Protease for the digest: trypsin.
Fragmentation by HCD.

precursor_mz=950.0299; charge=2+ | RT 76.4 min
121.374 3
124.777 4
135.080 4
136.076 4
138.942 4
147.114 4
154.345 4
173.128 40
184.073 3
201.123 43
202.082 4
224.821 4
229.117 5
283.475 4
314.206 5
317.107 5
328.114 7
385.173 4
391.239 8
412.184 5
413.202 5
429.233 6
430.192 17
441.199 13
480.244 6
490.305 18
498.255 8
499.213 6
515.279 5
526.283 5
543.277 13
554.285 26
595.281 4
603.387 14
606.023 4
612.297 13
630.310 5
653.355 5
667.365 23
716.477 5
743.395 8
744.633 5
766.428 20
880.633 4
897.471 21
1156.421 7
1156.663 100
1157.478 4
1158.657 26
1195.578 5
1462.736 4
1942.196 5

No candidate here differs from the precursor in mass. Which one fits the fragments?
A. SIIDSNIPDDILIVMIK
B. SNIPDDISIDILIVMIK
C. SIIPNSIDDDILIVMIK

Choice A, SIIDSNIPDDILIVMIK.

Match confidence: secure
Annotated peaks: 147.11: y1; 173.13: a2; 184.07: internal SN-H2O; 201.12: b2; 202.08: internal SN; 229.12: internal ID; 314.21: b3; 317.11: internal DSN; 328.11: internal PDD; 391.24: y3; 429.23: b4; 430.19: internal IDSN; 441.20: internal IPDD; 490.31: y4; 498.26: b5-H2O; 554.29: internal PDDIL; 603.39: y5; 612.30: b6-H2O; 630.31: b6; 667.37: internal PDDILI; 716.48: y6; 743.40: b7; 1156.66: y10